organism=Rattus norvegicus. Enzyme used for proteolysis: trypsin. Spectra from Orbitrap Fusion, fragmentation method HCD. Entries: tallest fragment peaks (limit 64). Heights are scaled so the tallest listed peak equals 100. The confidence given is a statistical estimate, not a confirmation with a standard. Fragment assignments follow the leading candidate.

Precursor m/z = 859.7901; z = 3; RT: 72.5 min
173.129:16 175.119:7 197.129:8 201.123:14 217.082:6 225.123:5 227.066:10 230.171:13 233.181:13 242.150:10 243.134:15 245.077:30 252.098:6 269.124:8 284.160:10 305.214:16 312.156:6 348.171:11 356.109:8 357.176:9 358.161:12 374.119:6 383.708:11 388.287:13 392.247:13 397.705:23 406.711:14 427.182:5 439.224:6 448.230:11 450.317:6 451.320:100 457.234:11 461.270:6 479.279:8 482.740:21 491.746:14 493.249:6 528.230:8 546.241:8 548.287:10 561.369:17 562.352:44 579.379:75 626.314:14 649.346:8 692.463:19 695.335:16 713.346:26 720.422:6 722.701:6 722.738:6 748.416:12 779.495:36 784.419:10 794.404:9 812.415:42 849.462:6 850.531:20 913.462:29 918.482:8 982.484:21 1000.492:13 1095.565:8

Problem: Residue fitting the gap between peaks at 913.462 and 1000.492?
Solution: Spacing 87.030 -> serine (S), residue mass 87.032.

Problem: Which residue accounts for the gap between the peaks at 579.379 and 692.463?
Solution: A gap of 113.084 fits leucine or isoleucine (L/I), residue mass 113.084.

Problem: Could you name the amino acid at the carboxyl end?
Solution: Lysine, symbol K.

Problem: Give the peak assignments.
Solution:
m/z 451.320: y1 +K[TMTpro]
m/z 579.379: y2 +Q
m/z 692.463: y3 +I
m/z 779.495: y4 +S
m/z 850.531: y5 +A
m/z 392.247: b1 +[TMTpro]-S
m/z 479.279: b2 +S
m/z 626.314: b3 +M[Oxidation]
m/z 713.346: b4 +S
m/z 812.415: b5 +V
m/z 913.462: b6 +T
m/z 1000.492: b7 +S
m/z 561.369: y2-18
m/z 562.352: y2-17
m/z 461.270: b2-18
m/z 649.346: b4-64
m/z 695.335: b4-18
m/z 748.416: b5-64
m/z 794.404: b5-18
m/z 849.462: b6-64
m/z 982.484: b7-18
m/z 1095.565: b8-18
m/z 784.419: a5
m/z 173.129: VT-28 internal
m/z 201.123: VT internal
m/z 217.082: ED-28 internal
m/z 225.123: LE-18 internal
m/z 227.066: ED-18 internal
m/z 242.150: LQ internal
m/z 243.134: LE internal
m/z 245.077: ED internal
m/z 356.109: EDE-18 internal
m/z 358.161: LED internal
m/z 374.119: EDE internal
m/z 305.214: intact tag

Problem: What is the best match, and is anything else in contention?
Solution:
1) [TMTpro]-SSM[Oxidation]SVTSLEDELQASIQK[TMTpro], 99%